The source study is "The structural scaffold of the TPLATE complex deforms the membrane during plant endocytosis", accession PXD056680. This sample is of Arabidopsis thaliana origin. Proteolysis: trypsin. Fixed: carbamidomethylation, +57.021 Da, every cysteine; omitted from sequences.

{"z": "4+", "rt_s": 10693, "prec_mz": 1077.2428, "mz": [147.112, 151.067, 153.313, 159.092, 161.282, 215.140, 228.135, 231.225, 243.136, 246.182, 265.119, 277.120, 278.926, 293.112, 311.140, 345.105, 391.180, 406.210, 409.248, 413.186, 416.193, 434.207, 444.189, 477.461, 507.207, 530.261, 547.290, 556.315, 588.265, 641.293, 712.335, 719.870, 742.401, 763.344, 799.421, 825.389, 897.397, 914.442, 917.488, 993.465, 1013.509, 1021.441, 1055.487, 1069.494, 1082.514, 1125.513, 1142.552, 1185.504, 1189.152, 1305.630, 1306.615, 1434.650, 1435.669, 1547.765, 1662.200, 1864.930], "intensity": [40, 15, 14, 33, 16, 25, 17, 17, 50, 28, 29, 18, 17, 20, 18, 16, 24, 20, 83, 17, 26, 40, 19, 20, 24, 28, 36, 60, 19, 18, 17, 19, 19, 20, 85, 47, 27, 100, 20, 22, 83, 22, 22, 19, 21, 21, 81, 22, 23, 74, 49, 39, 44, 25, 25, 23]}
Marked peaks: -
Candidate peptides: no reliable match
Measured neutral mass: 4304.942 Da